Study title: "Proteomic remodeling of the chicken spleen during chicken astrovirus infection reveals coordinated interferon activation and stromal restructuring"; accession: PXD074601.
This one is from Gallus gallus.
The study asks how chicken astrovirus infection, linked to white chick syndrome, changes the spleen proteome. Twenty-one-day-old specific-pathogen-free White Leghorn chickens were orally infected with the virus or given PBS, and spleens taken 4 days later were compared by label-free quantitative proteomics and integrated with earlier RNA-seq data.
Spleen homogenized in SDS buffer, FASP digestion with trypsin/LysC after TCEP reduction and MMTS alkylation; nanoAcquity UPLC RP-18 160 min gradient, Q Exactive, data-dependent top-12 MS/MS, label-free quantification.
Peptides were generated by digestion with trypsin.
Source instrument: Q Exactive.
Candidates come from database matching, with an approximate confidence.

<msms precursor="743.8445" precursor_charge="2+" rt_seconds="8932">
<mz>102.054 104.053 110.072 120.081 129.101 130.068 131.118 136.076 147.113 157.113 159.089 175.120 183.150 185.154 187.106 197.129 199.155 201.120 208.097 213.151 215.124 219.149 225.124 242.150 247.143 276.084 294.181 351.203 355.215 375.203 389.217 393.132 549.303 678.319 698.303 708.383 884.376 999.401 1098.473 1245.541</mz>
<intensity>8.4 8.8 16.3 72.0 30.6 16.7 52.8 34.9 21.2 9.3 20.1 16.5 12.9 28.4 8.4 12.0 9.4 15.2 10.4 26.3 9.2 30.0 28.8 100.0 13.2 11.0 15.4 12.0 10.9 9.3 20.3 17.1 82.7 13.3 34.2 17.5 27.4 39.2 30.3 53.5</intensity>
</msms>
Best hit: IQFVDWC[Methylthio]PTGFK, probability 65% or LQFVDWC[Methylthio]PTGFK, probability 30%
I/L variants: identical fragment masses.
Neutral mass: 1485.674 Da
Ions assigned under the best match: 120.081 immonium F, 129.101 y1-H2O, 147.113 y1, 159.089 immonium W, 219.149 int. FV-CO, 225.124 b2-NH3, 242.150 b2, 247.143 int. FV, 294.181 y2, 351.203 y3, 375.203 int. QFV, 389.217 b3, 549.303 y5, 698.303 y6, 884.376 y7, 999.401 y8, 1098.473 y9, 1245.541 y10